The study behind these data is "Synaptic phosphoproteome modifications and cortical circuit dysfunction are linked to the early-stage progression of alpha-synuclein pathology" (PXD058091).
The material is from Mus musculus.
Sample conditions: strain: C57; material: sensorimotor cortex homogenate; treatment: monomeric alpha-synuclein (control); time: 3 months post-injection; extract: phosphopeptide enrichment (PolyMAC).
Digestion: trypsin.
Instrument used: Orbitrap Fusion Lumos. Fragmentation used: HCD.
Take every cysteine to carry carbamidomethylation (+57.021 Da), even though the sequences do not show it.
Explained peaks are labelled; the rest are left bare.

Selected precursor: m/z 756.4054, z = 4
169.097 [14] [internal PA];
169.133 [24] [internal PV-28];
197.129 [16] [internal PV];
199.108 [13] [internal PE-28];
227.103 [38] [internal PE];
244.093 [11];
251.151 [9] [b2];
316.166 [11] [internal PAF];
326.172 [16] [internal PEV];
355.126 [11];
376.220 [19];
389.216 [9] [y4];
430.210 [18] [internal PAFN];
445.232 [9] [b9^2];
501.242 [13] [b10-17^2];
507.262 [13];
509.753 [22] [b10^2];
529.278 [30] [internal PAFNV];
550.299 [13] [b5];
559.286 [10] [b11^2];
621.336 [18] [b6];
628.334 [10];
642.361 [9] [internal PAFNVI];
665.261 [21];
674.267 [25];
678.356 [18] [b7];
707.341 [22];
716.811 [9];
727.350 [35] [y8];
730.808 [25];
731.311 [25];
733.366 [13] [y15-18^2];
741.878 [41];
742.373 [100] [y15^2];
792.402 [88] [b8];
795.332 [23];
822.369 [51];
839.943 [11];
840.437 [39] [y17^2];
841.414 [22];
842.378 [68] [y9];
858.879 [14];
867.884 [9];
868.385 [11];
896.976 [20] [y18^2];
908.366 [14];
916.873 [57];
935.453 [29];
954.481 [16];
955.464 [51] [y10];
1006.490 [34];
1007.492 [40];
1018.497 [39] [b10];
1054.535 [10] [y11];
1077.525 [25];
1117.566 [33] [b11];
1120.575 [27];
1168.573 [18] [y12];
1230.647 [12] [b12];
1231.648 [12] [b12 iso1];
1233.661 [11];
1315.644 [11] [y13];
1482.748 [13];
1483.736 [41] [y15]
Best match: HIADLAGNPEVILPVPAFNVIN(+0.98)GGSHAGNK
Posterior probability: 99%
Other possibilities: nothing close
Molecular formula: C135H212N38O41; Backbone bonds with an ion: 18 of 29; Residues the ladder does not order: H1-I2, A3-L5, P14-V15, P16-A17, G23-H26, A27-K30